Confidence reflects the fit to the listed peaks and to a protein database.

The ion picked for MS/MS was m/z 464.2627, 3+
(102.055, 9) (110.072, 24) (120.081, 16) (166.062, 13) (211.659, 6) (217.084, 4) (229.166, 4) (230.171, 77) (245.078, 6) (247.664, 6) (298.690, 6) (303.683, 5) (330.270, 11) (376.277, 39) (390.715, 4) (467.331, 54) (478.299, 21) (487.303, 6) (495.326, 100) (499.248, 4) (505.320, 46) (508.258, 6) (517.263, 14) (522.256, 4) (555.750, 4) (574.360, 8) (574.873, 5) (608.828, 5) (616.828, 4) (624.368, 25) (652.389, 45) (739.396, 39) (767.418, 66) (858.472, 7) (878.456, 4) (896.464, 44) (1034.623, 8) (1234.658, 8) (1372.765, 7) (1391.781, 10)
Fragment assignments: 376.28 -> y1 +K(+229.16), 505.32 -> y2 +E, 652.39 -> y3 +F, 767.42 -> y4 +D, 896.46 -> y5 +E, 517.26 -> y6++ +H, 495.33 -> b2 +K(+229.16)H, 624.37 -> b3 +E, 739.40 -> b4 +D, 508.26 -> b6++ +FE, 878.46 -> y5-H2O, 478.30 -> b2-NH3, 303.68 -> b3-H2O++, 499.25 -> b6-H2O++, 330.27 -> a1, 467.33 -> a2, 217.08 -> int(ED-CO), 245.08 -> int(ED), 102.06 -> immonium E, 110.07 -> immonium H, 120.08 -> immonium F, 230.17 -> whole tag
Proposed sequence: K(+229.16)HEDFEK(+229.16)
Certainty: 90%
Monoisotopic mass: 1389.7658 Da | Error: +0.3 ppm | Share of listed intensity explained: 85% | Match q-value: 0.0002 | Protein: Spectrin alpha chain, non-erythrocytic 1 (Sptan1, P16546) | Species: Mus musculus | Observed mass: 1389.766 Da | Residues the ladder does not order: none

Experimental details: Origin (species): Mus musculus. The sample: material: brain myelin; mixed conditions: wild type and FA2H knockout at 6, 13 and 17 months. Enzymatic digestion was performed using trypsin. The measurements were made on LTQ Orbitrap Velos. Where isotope peaks gave a fragment's charge, it was converted to its singly charged m/z.